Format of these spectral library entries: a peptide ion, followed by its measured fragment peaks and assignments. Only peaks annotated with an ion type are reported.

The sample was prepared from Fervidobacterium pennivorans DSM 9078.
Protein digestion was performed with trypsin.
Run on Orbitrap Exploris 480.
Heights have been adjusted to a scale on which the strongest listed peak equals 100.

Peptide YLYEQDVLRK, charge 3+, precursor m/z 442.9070
129.102	41	y1-H2O
130.086	8	y1-NH3
136.075	100	imm(Y)
147.112	11	y1
249.159	26	a2
277.155	6	b2
303.214	4	y2
371.216	5	y6-NH3++
416.296	6	y3
435.246	5	y7-H2O++
515.362	4	y4
525.781	7	y8++
630.388	12	y5
741.417	4	y6-NH3
758.448	16	y6
887.499	12	y7
Confidence: 99%

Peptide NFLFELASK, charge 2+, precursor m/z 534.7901
120.081	100	imm(F)
129.102	47	y1-H2O
130.085	10	y1-NH3
147.113	19	y1
185.129	4	int. LA
201.124	5	y4-NH3++
215.140	8	int. EL-CO
216.133	6	y2-H2O
233.165	19	int. FL-CO
234.122	94	a2
243.133	6	int. EL
245.092	4	b2-NH3
249.123	4	int. FE-CO
261.160	20	int. FL
262.118	23	b2
277.118	15	int. FE
305.182	19	y3
314.170	4	int. ELA
357.191	7	b3-H2O
375.204	12	b3
390.201	20	int. LFE
418.268	18	y4
461.241	7	int. FELA
529.297	6	y5-H2O
547.311	14	y5
694.377	53	y6
807.460	42	y7
Confidence: 99%

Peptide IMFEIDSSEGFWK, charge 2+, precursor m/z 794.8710
120.081	62	imm(F)
129.102	34	y1-H2O
130.086	7	y1-NH3
147.113	13	y1
159.092	7	imm(W)
215.139	5	int. EI-CO
217.137	100	a2
243.135	5	int. EI
245.132	56	b2
249.123	24	int. FE-CO
251.121	16	int. MF-CO
277.118	39	int. FE
279.117	10	int. MF
333.193	22	y2
390.202	7	int. FEI
392.201	10	b3
408.159	11	int. MFE
493.251	4	a4
521.241	9	b4
537.281	22	y4
666.326	8	y5
753.359	12	y6
840.389	28	y7
955.414	53	y8
1068.500	49	y9
1179.536	5	y10-H2O
1180.524	5	y10-NH3
1197.544	27	y10
1344.611	45	y11
1475.656	7	y12
Confidence: 99%